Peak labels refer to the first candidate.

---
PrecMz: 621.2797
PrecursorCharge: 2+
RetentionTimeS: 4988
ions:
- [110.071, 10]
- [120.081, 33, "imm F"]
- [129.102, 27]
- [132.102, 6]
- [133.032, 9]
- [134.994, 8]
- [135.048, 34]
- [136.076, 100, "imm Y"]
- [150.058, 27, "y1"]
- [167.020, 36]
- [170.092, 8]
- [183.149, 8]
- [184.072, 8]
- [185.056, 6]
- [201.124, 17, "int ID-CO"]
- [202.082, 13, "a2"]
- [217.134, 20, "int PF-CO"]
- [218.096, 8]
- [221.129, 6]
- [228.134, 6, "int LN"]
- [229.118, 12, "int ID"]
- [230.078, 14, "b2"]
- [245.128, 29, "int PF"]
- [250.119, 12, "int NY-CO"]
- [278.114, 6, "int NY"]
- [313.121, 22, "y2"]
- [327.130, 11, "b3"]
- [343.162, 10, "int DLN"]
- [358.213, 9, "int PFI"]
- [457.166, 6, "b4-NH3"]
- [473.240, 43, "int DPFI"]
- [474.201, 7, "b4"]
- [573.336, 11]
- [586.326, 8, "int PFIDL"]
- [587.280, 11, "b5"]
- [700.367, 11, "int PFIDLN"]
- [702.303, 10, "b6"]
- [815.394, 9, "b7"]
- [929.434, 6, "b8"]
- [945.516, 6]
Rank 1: NDPFIDLNYM
Est. probability: 0.99
PTMs: none
Elemental formula: C56H80N12O18S
Calculated monoisotopic mass: 1240.5434 Da
Precursor mass error: +1.1 ppm
Intensity explained: 70%

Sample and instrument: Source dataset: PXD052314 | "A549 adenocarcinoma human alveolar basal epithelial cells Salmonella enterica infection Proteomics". The study's record names Escherichia coli and Homo sapiens. Conditions of this sample: strain: A549; material: cells. Digestion protocol: none (no protease). MS/MS on Orbitrap Exploris 480, fragmentation by HCD.